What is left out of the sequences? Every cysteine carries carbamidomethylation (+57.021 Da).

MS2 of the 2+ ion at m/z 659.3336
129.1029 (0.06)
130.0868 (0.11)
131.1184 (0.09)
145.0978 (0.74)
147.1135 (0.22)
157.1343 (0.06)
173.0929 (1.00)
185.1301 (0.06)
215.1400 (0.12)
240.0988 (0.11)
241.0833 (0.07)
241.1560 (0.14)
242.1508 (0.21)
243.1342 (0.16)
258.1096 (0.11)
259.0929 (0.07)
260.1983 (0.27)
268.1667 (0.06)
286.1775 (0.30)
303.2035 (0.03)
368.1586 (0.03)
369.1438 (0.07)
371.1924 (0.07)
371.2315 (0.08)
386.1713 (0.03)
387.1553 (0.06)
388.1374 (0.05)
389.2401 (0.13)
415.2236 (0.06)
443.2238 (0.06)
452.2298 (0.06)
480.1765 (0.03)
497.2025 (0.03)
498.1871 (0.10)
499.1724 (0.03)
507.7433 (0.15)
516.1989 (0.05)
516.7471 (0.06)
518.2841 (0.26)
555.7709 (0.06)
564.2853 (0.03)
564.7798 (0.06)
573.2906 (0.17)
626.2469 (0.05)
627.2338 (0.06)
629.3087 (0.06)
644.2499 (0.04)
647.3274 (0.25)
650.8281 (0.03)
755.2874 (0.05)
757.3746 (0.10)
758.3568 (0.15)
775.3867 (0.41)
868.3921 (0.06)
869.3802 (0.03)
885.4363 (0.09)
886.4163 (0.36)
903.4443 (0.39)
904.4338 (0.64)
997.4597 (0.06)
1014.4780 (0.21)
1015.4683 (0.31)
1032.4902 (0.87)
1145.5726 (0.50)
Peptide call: TALQ(deam)QQEEEIK
Conf.: 0.99
PTMs: deamidation on Q4; Theoretical neutral mass: 1316.6460 Da; Mass error: +5.1 ppm; Matched intensity: 81%; Protein: KN motif and ankyrin repeat domain-containing protein 4 (KANK4, Q5T7N3); Precursor neutral mass: 1316.653 Da; Residues the ladder does not order: T1-A2
Fragment matches: 129.1029 (y_1-H2O); 130.0868 (y_1-NH3); 145.0978 (a_2); 147.1135 (y_1); 157.1343 (internal AL-CO); 173.0929 (b_2); 185.1301 (internal AL); 215.1400 (internal LQ(deam)-CO); 241.0833 (internal EE-H2O); 243.1342 (internal LQ(deam)); 258.1096 (internal Q(deam)Q); 259.0929 (internal EE); 260.1983 (y_2); 268.1667 (b_3-H2O); 286.1775 (b_3); 369.1438 (internal QEE-H2O); 371.1924 (internal LQ(deam)Q); 371.2315 (y_3-H2O); 386.1713 (internal Q(deam)QQ); 387.1553 (internal QEE); 388.1374 (internal EEE); 389.2401 (y_3); 415.2236 (b_4); 443.2238 (y_7-H2O++); 452.2298 (y_7++); 507.7433 (y_8-H2O++); 516.1989 (internal QEEE); 516.7471 (y_8++); 518.2841 (y_4); 564.2853 (y_9-H2O++); 564.7798 (y_9-NH3++); 573.2906 (y_9++); 647.3274 (y_5); 757.3746 (y_6-H2O); 758.3568 (y_6-NH3); 775.3867 (y_6); 885.4363 (y_7-H2O); 886.4163 (y_7-NH3); 903.4443 (y_7); 1014.4780 (y_8-H2O); 1015.4683 (y_8-NH3); 1032.4902 (y_8); 1145.5726 (y_9)

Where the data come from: The sample originates from Homo sapiens. The proteins had been digested by trypsin. Fragmentation method: HCD.